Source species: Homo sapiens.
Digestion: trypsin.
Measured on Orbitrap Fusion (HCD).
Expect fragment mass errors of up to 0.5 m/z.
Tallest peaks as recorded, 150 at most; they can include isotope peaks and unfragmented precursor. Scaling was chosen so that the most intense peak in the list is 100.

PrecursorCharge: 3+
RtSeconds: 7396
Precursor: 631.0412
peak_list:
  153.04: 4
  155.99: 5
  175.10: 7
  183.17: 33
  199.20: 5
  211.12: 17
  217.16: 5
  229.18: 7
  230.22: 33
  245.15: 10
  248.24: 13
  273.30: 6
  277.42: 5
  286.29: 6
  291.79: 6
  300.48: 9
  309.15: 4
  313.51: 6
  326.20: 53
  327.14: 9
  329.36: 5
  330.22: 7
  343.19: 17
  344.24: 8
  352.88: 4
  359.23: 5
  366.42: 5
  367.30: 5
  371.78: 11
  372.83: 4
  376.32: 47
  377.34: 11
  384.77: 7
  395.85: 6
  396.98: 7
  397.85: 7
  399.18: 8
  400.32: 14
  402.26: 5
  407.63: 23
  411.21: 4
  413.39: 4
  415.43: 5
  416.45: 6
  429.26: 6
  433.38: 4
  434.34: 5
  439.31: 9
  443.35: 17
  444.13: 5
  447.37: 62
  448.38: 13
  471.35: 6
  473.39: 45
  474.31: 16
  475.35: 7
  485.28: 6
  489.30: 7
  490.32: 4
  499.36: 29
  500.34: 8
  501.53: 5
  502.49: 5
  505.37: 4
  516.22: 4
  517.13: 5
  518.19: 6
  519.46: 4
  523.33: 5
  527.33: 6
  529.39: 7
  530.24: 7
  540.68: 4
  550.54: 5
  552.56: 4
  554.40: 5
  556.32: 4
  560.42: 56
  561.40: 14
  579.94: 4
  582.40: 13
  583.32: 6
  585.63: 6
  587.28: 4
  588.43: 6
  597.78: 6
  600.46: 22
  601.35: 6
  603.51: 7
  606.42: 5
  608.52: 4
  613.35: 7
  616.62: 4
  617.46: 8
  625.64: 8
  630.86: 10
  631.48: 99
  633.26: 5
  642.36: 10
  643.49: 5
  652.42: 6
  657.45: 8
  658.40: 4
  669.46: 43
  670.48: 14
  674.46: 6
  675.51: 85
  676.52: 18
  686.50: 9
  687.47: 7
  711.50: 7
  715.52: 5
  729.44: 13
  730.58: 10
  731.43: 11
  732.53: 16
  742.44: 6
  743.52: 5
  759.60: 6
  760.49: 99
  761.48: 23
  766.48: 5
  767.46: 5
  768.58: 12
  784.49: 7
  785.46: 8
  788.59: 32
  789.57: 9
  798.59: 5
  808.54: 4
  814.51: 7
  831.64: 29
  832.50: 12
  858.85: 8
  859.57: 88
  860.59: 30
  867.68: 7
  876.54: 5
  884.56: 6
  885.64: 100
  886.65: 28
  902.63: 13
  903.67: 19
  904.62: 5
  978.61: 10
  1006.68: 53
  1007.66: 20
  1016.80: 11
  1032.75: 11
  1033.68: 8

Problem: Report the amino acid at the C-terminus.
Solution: Lysine, i.e. K.

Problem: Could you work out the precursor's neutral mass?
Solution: 1890.102 Da, from (m/z − 1.00728) × 3.

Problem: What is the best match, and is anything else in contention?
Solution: (tmt)-IGVTC(cam)VFPIDLAK(tmt)
Est. probability: 0.99

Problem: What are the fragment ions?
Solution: 376.32 y1, 377.34 y1 iso1, 400.32 b2, 443.35 y6++, 447.37 y2, 448.38 y2 iso1, 499.36 b3, 500.34 b3 iso1, 560.42 y3, 561.40 y3 iso1, 582.40 b4-H2O, 583.32 b4-H2O iso1, 600.46 b4, 601.35 b4 iso1, 657.45 y4-H2O or b10-H2O++, 675.51 y4, 676.52 y4 iso1, 732.53 a5, 742.44 b5-H2O, 760.49 b5, 761.48 b5 iso1, 788.59 y5, 789.57 y5 iso1, 859.57 b6, 860.59 b6 iso1, 885.64 y6, 886.65 y6 iso1, 1006.68 b7, 1007.66 b7 iso1, 1032.75 y7, 1033.68 y7 iso1

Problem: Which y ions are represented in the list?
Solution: y1, y2, y3, y4, y5, y6 and y7.

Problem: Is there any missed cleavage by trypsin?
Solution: There are none.

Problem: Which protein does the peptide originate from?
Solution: Mitochondrial glutamate carrier 1 (SLC25A22, Q9H936), residues 21 to 33.